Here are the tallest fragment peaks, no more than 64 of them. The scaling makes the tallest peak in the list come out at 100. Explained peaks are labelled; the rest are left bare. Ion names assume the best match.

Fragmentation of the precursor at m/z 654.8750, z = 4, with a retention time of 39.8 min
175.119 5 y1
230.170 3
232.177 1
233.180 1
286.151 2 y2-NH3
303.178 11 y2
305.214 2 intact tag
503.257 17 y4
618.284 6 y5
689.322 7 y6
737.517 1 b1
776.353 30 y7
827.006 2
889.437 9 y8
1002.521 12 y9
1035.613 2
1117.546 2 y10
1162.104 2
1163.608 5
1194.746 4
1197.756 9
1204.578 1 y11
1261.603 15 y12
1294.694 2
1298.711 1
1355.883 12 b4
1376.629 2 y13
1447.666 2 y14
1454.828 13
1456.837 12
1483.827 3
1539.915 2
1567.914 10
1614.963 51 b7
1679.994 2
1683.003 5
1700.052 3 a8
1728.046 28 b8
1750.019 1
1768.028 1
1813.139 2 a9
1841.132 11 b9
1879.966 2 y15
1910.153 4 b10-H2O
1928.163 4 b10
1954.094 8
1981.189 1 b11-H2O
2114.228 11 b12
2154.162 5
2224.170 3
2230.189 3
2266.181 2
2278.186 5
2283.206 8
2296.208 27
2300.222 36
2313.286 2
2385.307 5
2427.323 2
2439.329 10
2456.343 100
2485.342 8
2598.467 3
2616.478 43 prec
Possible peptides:
1. [TMTpro]-K[TMTpro]K[TMTpro]ADGSDLISADAEQR [99%]
PTMs: a TMTpro tag on the N-terminus, a TMTpro tag on K1 and a TMTpro tag on K2; Formula: C93[13C]21H193N25[15N]6O37; Precursor mass error: +0.3 ppm; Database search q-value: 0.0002; Neutral mass: 2615.471 Da; Order taken from the database: A13-E14

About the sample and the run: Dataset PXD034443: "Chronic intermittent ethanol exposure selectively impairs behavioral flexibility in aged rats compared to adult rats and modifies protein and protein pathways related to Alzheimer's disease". The sample was sourced from Rattus norvegicus. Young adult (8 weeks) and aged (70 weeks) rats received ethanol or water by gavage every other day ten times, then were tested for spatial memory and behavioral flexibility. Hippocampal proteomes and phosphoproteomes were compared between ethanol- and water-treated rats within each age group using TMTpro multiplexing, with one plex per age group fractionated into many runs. Experimental condition: material: hippocampus; time: aged (70 weeks old at start); tmt mix: ethanol gavage and water gavage rats; fraction: 6. The proteins were cleaved with trypsin. The data come from Q Exactive HF.